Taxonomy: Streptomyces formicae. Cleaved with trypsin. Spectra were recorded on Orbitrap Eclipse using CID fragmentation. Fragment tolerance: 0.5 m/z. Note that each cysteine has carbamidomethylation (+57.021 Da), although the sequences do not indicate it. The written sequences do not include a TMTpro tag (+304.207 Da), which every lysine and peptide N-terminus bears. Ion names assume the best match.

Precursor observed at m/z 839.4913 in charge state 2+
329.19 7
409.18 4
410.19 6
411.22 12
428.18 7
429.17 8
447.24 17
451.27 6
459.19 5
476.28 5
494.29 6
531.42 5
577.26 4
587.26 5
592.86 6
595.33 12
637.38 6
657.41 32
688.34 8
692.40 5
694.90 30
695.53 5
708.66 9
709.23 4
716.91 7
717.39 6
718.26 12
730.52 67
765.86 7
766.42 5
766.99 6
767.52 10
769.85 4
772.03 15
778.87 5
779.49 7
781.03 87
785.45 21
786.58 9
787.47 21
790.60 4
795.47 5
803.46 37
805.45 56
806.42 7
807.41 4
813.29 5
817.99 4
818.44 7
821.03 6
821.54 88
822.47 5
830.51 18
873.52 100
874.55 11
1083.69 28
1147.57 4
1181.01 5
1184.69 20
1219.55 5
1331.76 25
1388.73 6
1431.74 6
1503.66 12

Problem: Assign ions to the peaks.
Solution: y4-H2O (329.19), y5-H2O (476.28), y5 (494.29), b2 (531.42), y6-H2O (577.26), y6 (595.33), y8-H2O (787.47), y8 (805.45), y8 isotope (806.42), prec-H2O^2 (830.51), b5 (873.52), b5 isotope (874.55), b7 (1083.69), y11 (1147.57), b8 (1184.69), b9 (1331.76), b10 (1388.73)

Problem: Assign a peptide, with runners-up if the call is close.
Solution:
#1 LIDNIPLTFGATV 0.99

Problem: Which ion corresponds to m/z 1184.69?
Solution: The peak at m/z 1184.69 comes from b8, that is, the first 8 residues (LIDNIPLT), charge 1+.

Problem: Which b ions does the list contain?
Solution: b2, b5, b7, b8, b9 and b10.

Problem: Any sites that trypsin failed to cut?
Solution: Zero.

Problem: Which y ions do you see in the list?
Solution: y5, y6, y8 and y11.